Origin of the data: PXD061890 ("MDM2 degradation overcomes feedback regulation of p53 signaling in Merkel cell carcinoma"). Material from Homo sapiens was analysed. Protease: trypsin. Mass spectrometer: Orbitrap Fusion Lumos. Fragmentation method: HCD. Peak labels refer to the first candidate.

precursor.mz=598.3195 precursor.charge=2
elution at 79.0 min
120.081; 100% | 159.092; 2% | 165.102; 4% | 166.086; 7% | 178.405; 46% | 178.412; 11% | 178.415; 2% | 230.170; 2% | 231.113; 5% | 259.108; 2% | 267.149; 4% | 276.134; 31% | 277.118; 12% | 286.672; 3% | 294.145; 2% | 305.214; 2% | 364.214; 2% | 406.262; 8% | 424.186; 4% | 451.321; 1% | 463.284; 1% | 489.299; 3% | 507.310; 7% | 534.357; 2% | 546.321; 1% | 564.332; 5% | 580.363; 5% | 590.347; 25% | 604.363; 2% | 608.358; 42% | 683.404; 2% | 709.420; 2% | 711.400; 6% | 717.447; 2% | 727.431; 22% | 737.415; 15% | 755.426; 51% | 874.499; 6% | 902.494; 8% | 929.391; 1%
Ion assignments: 166.086 -> y1 +F, 294.145 -> y2 +Q, 406.262 -> b1 +(+304.21)-T, 507.310 -> b2 +T, 608.358 -> b3 +T, 755.426 -> b4 +F, 902.494 -> b5 +F, 276.134 -> y2-H2O, 277.118 -> y2-NH3, 424.186 -> y3-NH3, 489.299 -> b2-H2O, 590.347 -> b3-H2O, 737.415 -> b4-H2O, 580.363 -> a3, 727.431 -> a4, 874.499 -> a5, 120.081 -> imm. F, 305.214 -> intact tag
Best candidate: (+304.21)-TTTFFQF
Certainty: near certain, 99%
PTMs: a TMTpro tag on the N-terminus
Calculated mass: 1194.6246 Da
Precursor error: -0.1 ppm
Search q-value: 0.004
Protein: ATP-dependent RNA helicase DDX18 (DDX18, Q9NVP1)
Protein's organism: Homo sapiens
Measured neutral mass: 1194.624 Da
Cleavage: one end was not made by the enzyme
Stretches of unproven order: none